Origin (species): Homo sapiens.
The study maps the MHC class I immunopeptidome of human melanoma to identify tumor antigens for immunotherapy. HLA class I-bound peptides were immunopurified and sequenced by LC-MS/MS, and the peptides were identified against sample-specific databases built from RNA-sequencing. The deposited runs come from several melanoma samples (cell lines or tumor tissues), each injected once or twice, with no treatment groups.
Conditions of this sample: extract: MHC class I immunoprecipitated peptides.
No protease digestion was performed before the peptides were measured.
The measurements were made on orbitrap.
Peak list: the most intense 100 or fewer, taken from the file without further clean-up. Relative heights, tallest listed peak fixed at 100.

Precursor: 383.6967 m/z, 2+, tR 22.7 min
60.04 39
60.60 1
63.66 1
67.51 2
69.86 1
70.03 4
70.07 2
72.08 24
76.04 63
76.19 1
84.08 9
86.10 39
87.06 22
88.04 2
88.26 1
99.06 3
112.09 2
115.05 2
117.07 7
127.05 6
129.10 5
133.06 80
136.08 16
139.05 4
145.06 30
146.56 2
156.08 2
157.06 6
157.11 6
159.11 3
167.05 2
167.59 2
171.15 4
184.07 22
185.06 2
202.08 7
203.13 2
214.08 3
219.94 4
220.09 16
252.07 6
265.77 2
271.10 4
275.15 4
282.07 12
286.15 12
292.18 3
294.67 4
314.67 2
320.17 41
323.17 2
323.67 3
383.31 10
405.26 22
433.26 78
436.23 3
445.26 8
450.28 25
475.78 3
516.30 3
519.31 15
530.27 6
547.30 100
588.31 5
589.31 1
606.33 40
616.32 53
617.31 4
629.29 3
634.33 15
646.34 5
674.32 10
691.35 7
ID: RYLNSGG, good
Modified residues: none; Elemental formula: C32H51N11O11; Monoisotopic mass: 765.3770 Da; Precursor mass error: +2.5 ppm; Observed mass: 765.379 Da; Order taken from the database: R1-Y2
Explained peaks:
| m/z | ion |
|---|---|
| 547.30 | b4 |
| 133.06 | y2 |
| 433.26 | b3 |
| 76.04 | y1 |
| 616.32 | b5-18 |
| 320.17 | b2 |
| 606.33 | a5 |
| 86.10 | imm(L/I) |
| 60.04 | imm(S) |
| 145.06 | SG internal |
| 87.06 | imm(N) |
| 405.26 | a3 |
| 220.09 | y3 |
| 136.08 | imm(Y) |
| 634.33 | b5 |
| 519.31 | a4 |
| 674.32 | b6-17 |
| 202.08 | y3-18 |
| 117.07 | SG-28 internal |
| 127.05 | SG-18 internal |
| 530.27 | b4-17 |
| 617.31 | b5-17 |
| 292.18 | a2 |
| 112.09 | imm(R-17) |
| 115.05 | y2-18 |